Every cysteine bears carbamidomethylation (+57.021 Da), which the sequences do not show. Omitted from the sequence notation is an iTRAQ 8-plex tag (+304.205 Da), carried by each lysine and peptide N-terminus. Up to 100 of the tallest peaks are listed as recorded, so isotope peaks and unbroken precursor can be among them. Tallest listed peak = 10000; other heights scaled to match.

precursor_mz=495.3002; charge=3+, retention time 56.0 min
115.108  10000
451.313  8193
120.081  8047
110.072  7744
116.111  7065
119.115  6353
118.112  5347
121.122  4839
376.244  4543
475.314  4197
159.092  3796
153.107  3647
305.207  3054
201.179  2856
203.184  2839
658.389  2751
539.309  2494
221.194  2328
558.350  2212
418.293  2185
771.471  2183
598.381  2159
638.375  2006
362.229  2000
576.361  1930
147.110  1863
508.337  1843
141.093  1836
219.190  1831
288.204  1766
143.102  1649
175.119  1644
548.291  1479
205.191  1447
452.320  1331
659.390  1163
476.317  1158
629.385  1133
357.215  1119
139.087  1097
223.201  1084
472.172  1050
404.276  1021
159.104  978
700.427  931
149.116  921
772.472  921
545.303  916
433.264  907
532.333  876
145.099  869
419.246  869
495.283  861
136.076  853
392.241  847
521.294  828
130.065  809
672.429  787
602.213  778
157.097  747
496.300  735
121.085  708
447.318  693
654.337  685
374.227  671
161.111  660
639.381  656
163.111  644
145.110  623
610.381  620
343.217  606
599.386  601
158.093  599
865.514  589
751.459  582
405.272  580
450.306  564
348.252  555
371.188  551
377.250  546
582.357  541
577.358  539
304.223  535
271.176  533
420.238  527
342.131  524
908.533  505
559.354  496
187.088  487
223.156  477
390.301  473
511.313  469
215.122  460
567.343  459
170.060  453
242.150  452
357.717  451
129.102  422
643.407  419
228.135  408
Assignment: AVTHLLQELR
Reliability: 99%
Molecular formula: C59[13C]7H114N19[15N]O18
Mass error: -2.5 ppm
Matched intensity: 43%
Bonds covered: 8 of 9
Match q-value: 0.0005
Observed mass: 1482.879 Da
Labelled peaks: immonium H 110.072; reporter 115.108; reporter 116.111; reporter 118.112; reporter 119.115; reporter 121.122; y1-NH3 158.093; y1 175.119; y2-NH3 271.176; y2 288.204; a1 348.252; b4++ 357.215; b4++ isotope 357.717; b1 376.244; b1 isotope 377.250; a2 447.318; b2 475.314; b2 isotope 476.317; y4 545.303; b3-H2O 558.350; b3-H2O isotope 559.354; b3 576.361; y5 658.389; y5 isotope 659.390; y6 771.471; y6 isotope 772.472; y7 908.533

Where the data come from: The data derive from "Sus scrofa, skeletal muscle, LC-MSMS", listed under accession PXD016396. organism=Sus scrofa domesticus. Recorded for this sample: run type: fraction series; strain: Duroc x Landrace x Large White crossbred; material: longissimus dorsi skeletal muscle; multiplexed diets: control (1.31% lysine), lysine deficiency (0.83% lysine), lysine rescue, pooled reference; fraction: 10. Digestion of the proteins employed trypsin. Instrument = Orbitrap Fusion; fragmentation = HCD.